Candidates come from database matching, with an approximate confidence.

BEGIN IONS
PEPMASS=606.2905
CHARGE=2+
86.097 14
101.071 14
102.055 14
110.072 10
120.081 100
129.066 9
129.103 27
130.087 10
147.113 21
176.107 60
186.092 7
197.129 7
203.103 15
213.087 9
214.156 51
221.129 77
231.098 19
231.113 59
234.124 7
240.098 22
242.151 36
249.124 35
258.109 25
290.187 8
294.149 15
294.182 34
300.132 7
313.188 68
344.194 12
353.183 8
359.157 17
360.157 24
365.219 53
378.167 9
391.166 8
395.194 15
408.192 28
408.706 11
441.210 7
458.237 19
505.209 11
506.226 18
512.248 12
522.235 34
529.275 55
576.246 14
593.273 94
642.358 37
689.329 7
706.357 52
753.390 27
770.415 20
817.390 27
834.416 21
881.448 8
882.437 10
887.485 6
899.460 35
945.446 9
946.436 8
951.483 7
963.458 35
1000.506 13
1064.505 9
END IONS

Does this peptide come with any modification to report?
Yes, it has oxidation on M9.

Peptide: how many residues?
Residue count: 10.

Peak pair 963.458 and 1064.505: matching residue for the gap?
Observed difference: 101.047. Matching residue: threonine (T). Residue mass: 101.048.

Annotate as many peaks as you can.
147.11 y1, 294.15 y2, 408.19 y3, 522.24 y4, 593.27 y5, 706.36 y6, 834.42 y7, 963.46 y8, 1064.51 y9, 249.12 b2, 378.17 b3, 506.23 b4, 129.10 y1-H2O, 130.09 y1-NH3, 344.19 y3-CH4SO, 391.17 y3-NH3, 458.24 y4-CH4SO, 505.21 y4-NH3, 529.28 y5-CH4SO, 576.25 y5-NH3, 642.36 y6-CH4SO, 689.33 y6-NH3, 770.42 y7-CH4SO, 817.39 y7-NH3, 899.46 y8-CH4SO, 945.45 y8-H2O, 946.44 y8-NH3, 1000.51 y9-CH4SO, 231.11 b2-H2O, 360.16 b3-H2O, 221.13 a2, 186.09 internal-AN, 203.10 internal-TE-CO, 213.09 internal-TE-H2O, 214.16 internal-QI-CO, 231.10 internal-TE, 240.10 internal-EQ-H2O, 242.15 internal-QI, 258.11 internal-EQ, 300.13 internal-ANN, 313.19 internal-QIA, 359.16 internal-TEQ, 86.10 L/I immonium, 101.07 Q immonium, 102.06 E immonium, 120.08 F immonium

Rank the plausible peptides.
{"FTEQIANNM[+15.9949]K": "secure"}

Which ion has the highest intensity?
The identity of the m/z 120.081 peak is F immonium: the immonium ion of phenylalanine.

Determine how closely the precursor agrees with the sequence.
Calc. m/z 606.2899, error +1.0 ppm.

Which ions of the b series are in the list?
b2, b3 and b4.